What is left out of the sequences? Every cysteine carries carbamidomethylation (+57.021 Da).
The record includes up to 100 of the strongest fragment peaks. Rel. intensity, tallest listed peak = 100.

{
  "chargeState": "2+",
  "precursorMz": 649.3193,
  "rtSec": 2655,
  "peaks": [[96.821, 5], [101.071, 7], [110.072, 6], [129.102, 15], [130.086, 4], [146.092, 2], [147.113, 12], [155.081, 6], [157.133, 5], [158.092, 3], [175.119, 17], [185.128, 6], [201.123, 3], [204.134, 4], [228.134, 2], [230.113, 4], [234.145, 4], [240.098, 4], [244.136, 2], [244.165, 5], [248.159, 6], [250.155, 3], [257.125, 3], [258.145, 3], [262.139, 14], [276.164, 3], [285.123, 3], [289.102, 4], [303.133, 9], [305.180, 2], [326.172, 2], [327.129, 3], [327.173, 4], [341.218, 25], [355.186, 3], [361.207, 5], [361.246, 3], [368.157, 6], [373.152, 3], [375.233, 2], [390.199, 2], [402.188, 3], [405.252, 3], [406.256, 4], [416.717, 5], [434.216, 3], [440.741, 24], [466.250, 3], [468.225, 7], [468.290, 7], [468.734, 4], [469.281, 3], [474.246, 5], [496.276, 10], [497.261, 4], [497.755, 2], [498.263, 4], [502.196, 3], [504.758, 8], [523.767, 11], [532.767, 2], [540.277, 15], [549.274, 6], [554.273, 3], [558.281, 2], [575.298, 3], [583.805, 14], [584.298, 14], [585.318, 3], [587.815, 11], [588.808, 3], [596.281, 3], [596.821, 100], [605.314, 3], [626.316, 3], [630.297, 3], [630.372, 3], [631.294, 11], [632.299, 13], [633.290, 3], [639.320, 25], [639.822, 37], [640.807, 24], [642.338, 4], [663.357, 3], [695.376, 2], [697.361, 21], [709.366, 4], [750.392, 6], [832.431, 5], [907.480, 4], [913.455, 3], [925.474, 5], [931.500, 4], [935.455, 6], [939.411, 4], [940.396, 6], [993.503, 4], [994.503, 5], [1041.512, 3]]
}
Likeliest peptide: QQQYSGHQPPK (prob. 0.95)
Chemical formula: C56H84N18O18
Calculated mass: 1296.6211 Da
Backbone bonds with an ion: 8 of 10
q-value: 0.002
Stretches of unproven order: G6-H7
Peaks accounted for:
341.218	y3
640.807	p-NH3²⁺
129.102	y1-H2O
147.113	y1
101.071	a1
110.072	H immonium
940.396	b8-NH3
368.157	b3-NH3
750.392	y7
244.165	y2
130.086	y1-NH3
939.411	b8-H2O
240.098	b2-NH3
913.455	y8
257.125	b2
1041.512	y9
469.281	y4
663.357	y6

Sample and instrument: Sample details: organism: Synechococcus; treatment: cyanophage infection. The peptides come from proteins digested with trypsin. The fragmentation method was HCD, and the measurements were made on Q Exactive.